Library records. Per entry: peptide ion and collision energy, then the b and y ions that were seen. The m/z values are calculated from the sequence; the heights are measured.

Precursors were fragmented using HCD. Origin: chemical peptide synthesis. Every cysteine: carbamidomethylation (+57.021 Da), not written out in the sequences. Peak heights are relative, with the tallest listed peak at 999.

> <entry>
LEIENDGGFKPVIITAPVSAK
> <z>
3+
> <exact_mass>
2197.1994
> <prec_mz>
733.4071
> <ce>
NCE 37
243.1339	999 = b2
501.3031	716 = y5
305.1819	376 = y3
673.3879	264 = y7
1095.6772	240 = y11
572.3402	198 = y6
786.4720	167 = y8
147.1128	122 = y1
218.1499	98 = y2
899.5560	97 = y9
356.2180	58 = b3
404.2504	38 = y4
857.4803	28 = y17 2+
1223.7722	28 = y12
922.0016	26 = y18 2+
612.3897	25 = y12 2+
742.9454	25 = y15 2+
978.5436	25 = y19 2+
998.6245	23 = y10
485.2606	17 = b4
800.4589	17 = y16 2+
251.1552	9 = y5 2+
828.3734	8 = b8
1299.6580	8 = b12
1043.0649	7 = y20 2+
1484.8835	6 = y15
1103.5367	6 = b10
714.3304	5 = b6
548.3422	5 = y11 2+
599.3035	5 = b5
1412.7421	4 = b13
849.4590	4 = b16 2+
1370.8406	3 = y13
450.2816	3 = y9 2+
END

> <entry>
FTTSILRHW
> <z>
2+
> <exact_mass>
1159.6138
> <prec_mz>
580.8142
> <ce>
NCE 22
912.5050	999 = y7
456.7561	997 = y7 2+
611.3412	710 = y4
478.7693	555 = b8 2+
205.0972	547 = y1
811.4573	507 = y6
956.5312	473 = b8
249.1234	419 = b2
507.2800	389 = y8 2+
498.2572	292 = y3
819.4723	287 = b7
342.1561	240 = y2
724.4253	232 = y5
550.2871	134 = b5
1013.5527	106 = y8
406.2323	83 = y6 2+
437.2031	61 = b4
END

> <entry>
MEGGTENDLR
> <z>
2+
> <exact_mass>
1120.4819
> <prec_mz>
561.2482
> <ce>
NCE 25
861.4061	999 = y8
261.0904	505 = b2
990.4487	227 = y9
288.2030	166 = y2
747.3632	137 = y6
646.3155	110 = y5
804.3846	96 = y7
517.2729	81 = y4
318.1118	68 = b3
495.7280	61 = y9 2+
834.2934	46 = b8
175.1190	39 = y1
403.2299	33 = y3
431.2067	28 = y8 2+
375.1333	25 = b4
476.1810	12 = b5
374.1852	11 = y6 2+
947.3775	8 = b9
605.2236	8 = b6
402.6960	7 = y7 2+
END

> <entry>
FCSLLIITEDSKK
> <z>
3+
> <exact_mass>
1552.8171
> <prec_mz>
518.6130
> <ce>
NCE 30
707.3570	999 = y6
820.4411	544 = y7
621.3065	280 = b5
933.5251	210 = y8
147.1128	187 = y1
606.3093	186 = y5
734.3906	184 = b6
703.8816	166 = y12 2+
477.2667	153 = y4
308.1064	144 = b2
623.8663	132 = y11 2+
362.2398	120 = y3
410.7242	119 = y7 2+
354.1821	117 = y6 2+
508.2224	110 = b4
1046.6093	84 = y9
523.8082	67 = y9 2+
467.2662	44 = y8 2+
395.1384	43 = b3
275.2078	42 = y2
1077.5649	14 = b9
END

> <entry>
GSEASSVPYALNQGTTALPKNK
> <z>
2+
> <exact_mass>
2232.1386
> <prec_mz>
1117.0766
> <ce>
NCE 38
486.3035	999 = y4
261.1557	401 = y2
1615.8802	262 = y15
345.1405	189 = b4
599.3875	169 = y5
274.1034	151 = b3
389.2507	112 = y3
929.5414	112 = y9
145.0608	100 = b2
1284.7271	88 = y12
670.4246	86 = y6
771.4723	83 = y7
1171.6429	81 = y11
1057.6000	64 = y10
432.1725	62 = b5
808.4437	57 = y15 2+
END

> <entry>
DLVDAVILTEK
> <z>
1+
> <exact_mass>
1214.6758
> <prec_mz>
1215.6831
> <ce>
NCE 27
613.3192	999 = b6
726.4033	844 = b7
490.2871	535 = y4
603.3712	504 = y5
514.2507	448 = b5
839.4873	403 = b8
773.4767	274 = y7
940.5350	239 = b9
377.2031	128 = y3
702.4396	103 = y6
1100.6561	94 = y10
888.5037	90 = y8
1069.5775	50 = b10
987.5721	49 = y9
443.2137	34 = b4
328.1867	30 = b3
229.1183	22 = b2
END

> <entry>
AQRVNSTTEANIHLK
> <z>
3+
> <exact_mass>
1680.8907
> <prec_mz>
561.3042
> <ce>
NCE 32
695.4199	999 = y6
824.4625	767 = y7
925.5101	752 = y8
397.2558	496 = y3
569.3154	486 = b5
757.3951	417 = b7
624.3828	417 = y5
656.3475	407 = b6
356.2041	253 = b3
858.4428	220 = b8
260.1969	215 = y2
147.1128	208 = y1
510.3398	192 = y4
463.2587	155 = y8 2+
285.1613	135 = b5 2+
987.4854	126 = b9
455.2725	122 = b4
328.6774	119 = b6 2+
741.9048	102 = y13 2+
711.8578	86 = b13 2+
200.1030	81 = b2
1026.5579	78 = y9
1172.5654	65 = b11
1285.6495	53 = b12
494.2463	52 = b9 2+
643.3284	48 = b12 2+
805.9341	36 = y14 2+
312.6950	31 = y5 2+
768.3999	30 = b14 2+
1058.5225	30 = b10
379.2012	26 = b7 2+
1113.5898	26 = y10
529.7649	25 = b10 2+
429.7250	23 = b8 2+
513.7825	19 = y9 2+
557.2986	17 = y10 2+
END

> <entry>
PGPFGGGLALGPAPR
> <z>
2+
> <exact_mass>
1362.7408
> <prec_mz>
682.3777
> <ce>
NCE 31
965.5527	999 = y11
605.3406	680 = y13 2+
908.5312	378 = y10
497.2831	367 = y5
1112.6211	353 = y12
681.4042	346 = y7
633.8513	287 = y14 2+
155.0815	232 = b2
610.3671	227 = y6
851.5098	196 = y9
1266.6953	172 = y14
794.4883	98 = y8
399.2027	95 = b4
440.2616	94 = y4
1209.6738	88 = y13
456.2242	86 = b5
252.1343	73 = b3
272.1717	65 = y2
754.3882	63 = b9
867.4723	62 = b10
683.3511	59 = b8
513.2456	38 = b6
570.2671	24 = b7
556.8142	23 = y12 2+
1092.5836	22 = b13
924.4938	18 = b11
175.1190	16 = y1
343.2088	4 = y3
END